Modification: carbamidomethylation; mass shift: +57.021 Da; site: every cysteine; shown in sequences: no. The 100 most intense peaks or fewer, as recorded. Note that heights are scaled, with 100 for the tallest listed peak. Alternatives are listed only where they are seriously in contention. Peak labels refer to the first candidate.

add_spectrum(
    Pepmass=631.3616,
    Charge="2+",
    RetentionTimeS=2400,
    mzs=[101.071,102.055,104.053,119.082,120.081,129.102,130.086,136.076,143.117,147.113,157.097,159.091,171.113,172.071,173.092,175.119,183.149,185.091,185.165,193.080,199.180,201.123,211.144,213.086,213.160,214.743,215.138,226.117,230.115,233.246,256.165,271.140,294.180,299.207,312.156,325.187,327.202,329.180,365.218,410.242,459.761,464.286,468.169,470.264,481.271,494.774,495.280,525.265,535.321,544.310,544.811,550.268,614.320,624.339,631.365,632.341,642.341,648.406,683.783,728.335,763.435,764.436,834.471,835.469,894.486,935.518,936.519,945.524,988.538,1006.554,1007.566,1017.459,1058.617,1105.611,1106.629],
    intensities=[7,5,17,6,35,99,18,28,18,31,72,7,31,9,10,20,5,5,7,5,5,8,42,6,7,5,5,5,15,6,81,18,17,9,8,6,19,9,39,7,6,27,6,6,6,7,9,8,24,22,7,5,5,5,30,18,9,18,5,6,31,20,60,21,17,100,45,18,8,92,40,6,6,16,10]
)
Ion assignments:
| m/z | ion |
|---|---|
| 147.113 | y1 |
| 294.180 | y2 |
| 365.218 | y3 |
| 464.286 | y4 |
| 535.321 | y5 |
| 648.406 | y6 |
| 763.435 | y7 |
| 834.471 | y8 |
| 935.518 | y9 |
| 1006.554 | y10 |
| 157.097 | b2 |
| 256.165 | b3 |
| 327.202 | b4 |
| 130.086 | y1-NH3 |
| 988.538 | y10-H2O |
| 494.774 | y10-H2O^2 |
| 544.310 | y11-H2O^2 |
| 410.242 | b5-H2O |
| 129.102 | a2 |
| 299.207 | a4 |
| 143.117 | internal VA-CO |
| 171.113 | internal VA |
| 173.092 | internal AT |
| 120.081 | Imm-F |
| 544.811 | y11-H2O^2 M+1 |
| 764.436 | y7 M+1 |
| 835.469 | y8 M+1 |
| 936.519 | y9 M+1 |
| 1007.566 | y10 M+1 |
Best candidate: GVVATADLAVAFK [very high, 99%]
Modified residues: none
Elemental formula: C58H96N14O17
Precursor mass error: +0.7 ppm
Intensity explained: 68%
Backbone bonds with an ion: 11 of 12
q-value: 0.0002
Measured neutral mass: 1260.709 Da

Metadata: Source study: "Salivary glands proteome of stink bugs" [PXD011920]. Sample conditions: material: salivary glands (mature females); extract: soluble protein, trypsin digest. Digest: trypsin. Which instrument? Q Exactive Plus.